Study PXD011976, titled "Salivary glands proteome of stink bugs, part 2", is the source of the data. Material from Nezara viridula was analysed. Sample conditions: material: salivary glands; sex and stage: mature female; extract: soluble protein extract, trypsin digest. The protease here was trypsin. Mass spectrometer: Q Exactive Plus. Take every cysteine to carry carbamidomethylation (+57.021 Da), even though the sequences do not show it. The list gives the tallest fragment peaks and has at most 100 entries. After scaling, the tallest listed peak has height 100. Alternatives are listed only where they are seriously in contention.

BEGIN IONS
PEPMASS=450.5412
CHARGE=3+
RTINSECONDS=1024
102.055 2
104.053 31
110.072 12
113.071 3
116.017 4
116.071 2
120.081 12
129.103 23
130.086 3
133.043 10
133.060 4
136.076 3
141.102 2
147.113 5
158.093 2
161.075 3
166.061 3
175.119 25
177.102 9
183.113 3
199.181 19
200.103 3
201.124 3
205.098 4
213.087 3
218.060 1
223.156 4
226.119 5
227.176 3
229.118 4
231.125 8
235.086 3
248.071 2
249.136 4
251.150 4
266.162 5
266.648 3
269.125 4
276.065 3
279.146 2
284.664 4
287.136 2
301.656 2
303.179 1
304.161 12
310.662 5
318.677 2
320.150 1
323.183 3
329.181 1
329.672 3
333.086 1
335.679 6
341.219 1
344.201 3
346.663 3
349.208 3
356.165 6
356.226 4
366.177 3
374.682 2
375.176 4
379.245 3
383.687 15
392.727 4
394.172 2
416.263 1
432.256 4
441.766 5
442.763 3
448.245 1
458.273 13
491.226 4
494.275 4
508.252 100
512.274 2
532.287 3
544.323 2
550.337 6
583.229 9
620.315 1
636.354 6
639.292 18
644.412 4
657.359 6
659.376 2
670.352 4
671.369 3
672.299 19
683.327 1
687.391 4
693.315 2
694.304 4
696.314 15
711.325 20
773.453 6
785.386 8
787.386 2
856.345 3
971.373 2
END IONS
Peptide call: KHIDCGMGFER
Conf.: high
Competing matches: none in contention
Mods: only the fixed ones | Chemical formula: C56H88N18O17S2 | Theoretical neutral mass: 1348.6016 Da | Precursor mass error: +0.1 ppm | Neutral mass: 1348.602 Da | Stretches of unproven order: K1-H2
Assignments:
102.055 → immonium E
104.053 → immonium M
110.072 → immonium H
120.081 → immonium F
133.043 → immonium C(cam)
158.093 → y1-NH3+
175.119 → y1+
177.102 → internal-GF-CO
201.124 → internal-ID-CO
205.098 → internal-GF
218.060 → internal-CG
223.156 → internal-HI-CO
226.119 → y3++
229.118 → internal-ID
248.071 → internal-DC-CO
249.136 → b2-NH3+
251.150 → internal-HI
266.162 → b2+
276.065 → internal-DC
287.136 → y2-NH3+
304.161 → y2+
320.150 → y5++
333.086 → internal-DCG
356.165 → b6++
366.177 → internal-HID
379.245 → b3+
491.226 → y4-NH3+
494.275 → b4+
508.252 → y4+
639.292 → y5+
683.327 → a6+
693.315 → b6-H2O+
694.304 → b6-NH3+
696.314 → y6+
711.325 → b6+
856.345 → y7+
971.373 → y8+
Probable second peptide in the scan: IICYTTK, 2+, precursor 449.74. Ions: y1+ 147.113, b2+ 227.176, y3+ 349.208, y4+ 512.274, y5+ 672.299, y6+ 785.386